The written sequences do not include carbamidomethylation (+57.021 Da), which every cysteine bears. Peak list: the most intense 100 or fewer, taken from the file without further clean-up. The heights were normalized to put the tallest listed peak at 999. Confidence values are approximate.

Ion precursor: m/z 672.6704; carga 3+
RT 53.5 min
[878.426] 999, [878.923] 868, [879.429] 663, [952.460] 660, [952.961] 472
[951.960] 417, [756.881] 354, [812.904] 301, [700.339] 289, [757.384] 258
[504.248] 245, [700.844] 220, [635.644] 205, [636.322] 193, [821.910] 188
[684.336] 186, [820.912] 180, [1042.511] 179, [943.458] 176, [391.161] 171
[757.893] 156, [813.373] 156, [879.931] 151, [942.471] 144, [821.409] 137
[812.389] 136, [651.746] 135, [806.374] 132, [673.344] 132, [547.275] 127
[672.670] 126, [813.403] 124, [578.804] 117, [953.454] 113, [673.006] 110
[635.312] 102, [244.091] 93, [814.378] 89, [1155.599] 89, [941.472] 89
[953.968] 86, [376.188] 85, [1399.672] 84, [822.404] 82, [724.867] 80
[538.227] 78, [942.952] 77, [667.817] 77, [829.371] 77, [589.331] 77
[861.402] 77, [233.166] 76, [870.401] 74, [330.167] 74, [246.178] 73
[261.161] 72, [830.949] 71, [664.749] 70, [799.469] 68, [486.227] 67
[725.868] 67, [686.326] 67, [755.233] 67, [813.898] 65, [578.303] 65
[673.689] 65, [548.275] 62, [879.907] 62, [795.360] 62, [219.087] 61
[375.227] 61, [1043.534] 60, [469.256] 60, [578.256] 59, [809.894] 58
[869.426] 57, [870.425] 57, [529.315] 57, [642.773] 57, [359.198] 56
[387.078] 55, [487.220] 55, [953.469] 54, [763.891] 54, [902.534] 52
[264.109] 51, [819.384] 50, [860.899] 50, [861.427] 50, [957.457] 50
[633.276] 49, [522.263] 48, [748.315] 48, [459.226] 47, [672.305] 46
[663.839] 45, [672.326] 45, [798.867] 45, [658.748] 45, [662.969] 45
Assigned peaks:
878.43: y15++
878.92: y15++ iso1
879.43: y15++ iso2
952.46: y16++ iso1
952.96: y16++ iso2
951.96: y16++
756.88: y13++
757.38: y13++ iso1
504.25: b4
821.91: y14++ iso2
684.34: y6
820.91: y14++
1042.51: y9
943.46: y16-NH3++
391.16: FDQ internal
757.89: y13++ iso2
813.37: y7
879.93: y15++ iso3
821.41: y14++ iso1
812.39: b14-H2O++
673.34: parent+++ iso2
547.28: y5
672.67: parent+++
673.01: parent+++ iso1
814.38: y7 iso1
1155.60: y10
941.47: y8
376.19: b3
942.95: y16-H2O++
861.40: b7
233.17: a2
246.18: y2
261.16: b2
486.23: b4-H2O
578.30: y10++
548.28: y5 iso1
795.36: y7-H2O
375.23: y3
869.43: y15-H2O++
487.22: b4-NH3
953.47: y16++ iso3
763.89: b13++
957.46: b8-NH3
ID: IFDQVEEITKEHGDEVK (confidence 99%)
Elemental formula: C88H138N22O32
Matched intensity: 64%
Cleavages seen: 13 of 16

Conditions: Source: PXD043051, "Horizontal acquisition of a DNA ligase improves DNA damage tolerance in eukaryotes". Derived from Adineta vaga. Soluble protein extraction by Dounce lysis, dialysis, FASP tryptic digestion, nanoUHPLC (C18 25 cm) on timsTOF Pro (Bruker) nanoLC-MS/MS. Experimental condition: material: whole animal soluble protein extract. Digestion enzyme: trypsin. Tandem mass spectra were obtained on timsTOF Pro.